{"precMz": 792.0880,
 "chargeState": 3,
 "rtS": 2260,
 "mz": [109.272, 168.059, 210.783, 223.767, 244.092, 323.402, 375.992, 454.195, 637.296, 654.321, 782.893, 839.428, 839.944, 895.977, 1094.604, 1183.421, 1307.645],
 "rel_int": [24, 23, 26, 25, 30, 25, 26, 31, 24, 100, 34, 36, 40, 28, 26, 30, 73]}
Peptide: GEGLNLIIGSIPYSDKDIGDAVK (good)
PTMs: none
Molecular formula: C105H172N26O36
Share of listed intensity explained: 59%
Bond coverage: 6 of 22
From protein: M18 family aminopeptidase (CPZ25_005430, A0A4P9C837)
Protein's organism: Eubacterium maltosivorans
Observed mass: 2373.242 Da
Assigned peaks: b3 (244.092) | b5-NH3 (454.195) | y12 2+ (654.321) | y15 2+ (782.893) | y16 2+ (839.428) | y17 2+ (895.977) | y21 2+ (1094.604) | y12 (1307.645)

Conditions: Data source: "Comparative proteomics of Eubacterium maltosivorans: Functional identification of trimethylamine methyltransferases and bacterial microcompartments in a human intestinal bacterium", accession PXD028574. The material is from Eubacterium maltosivorans. Conditions of this sample: material: cells; medium: basal medium with 2.5 g/L peptone and 2.5 g/L yeast extract; time: late exponential phase. The digesting enzyme was trypsin. MS instrument: Orbitrap Exploris 480 | fragmentation: HCD.